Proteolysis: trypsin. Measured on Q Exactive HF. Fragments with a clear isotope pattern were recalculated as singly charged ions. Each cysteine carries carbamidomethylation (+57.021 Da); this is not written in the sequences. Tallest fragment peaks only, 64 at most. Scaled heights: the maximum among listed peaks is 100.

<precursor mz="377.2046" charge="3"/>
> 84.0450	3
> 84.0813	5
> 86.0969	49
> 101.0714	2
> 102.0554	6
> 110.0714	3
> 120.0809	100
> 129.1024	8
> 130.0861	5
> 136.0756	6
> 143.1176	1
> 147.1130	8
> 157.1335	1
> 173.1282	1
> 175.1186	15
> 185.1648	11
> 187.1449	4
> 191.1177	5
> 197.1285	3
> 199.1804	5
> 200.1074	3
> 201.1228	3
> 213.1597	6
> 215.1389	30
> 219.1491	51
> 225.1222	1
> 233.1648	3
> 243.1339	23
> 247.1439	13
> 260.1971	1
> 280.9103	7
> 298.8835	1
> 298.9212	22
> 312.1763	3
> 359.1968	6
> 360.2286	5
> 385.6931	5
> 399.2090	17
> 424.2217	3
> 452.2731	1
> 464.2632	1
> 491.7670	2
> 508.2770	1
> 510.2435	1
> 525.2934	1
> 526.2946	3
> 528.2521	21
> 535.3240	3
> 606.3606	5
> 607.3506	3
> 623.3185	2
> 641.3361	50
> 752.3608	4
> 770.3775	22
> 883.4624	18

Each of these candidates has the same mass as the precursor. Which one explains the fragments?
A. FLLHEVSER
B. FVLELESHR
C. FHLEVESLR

B, namely FVLELESHR.

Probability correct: 0.99
Peaks accounted for:
y1	175.1186
y2	312.1763
y3	399.2090
y3^2	200.1074
y4	528.2521
y5	641.3361
y6	770.3775
y6^2	385.6931
y7	883.4624
y8^2	491.7670
b2	247.1439
b3	360.2286
y4-H2O	510.2435
y6-H2O	752.3608
a2	219.1491
int(VL-CO)	185.1648
int(VL)	213.1597
int(LE-CO)	215.1389
int(LE-H2O)	225.1222
int(LE)	243.1339
immonium E-H2O	84.0450
immonium L/I	86.0969
immonium E	102.0554
immonium H	110.0714
immonium F	120.0809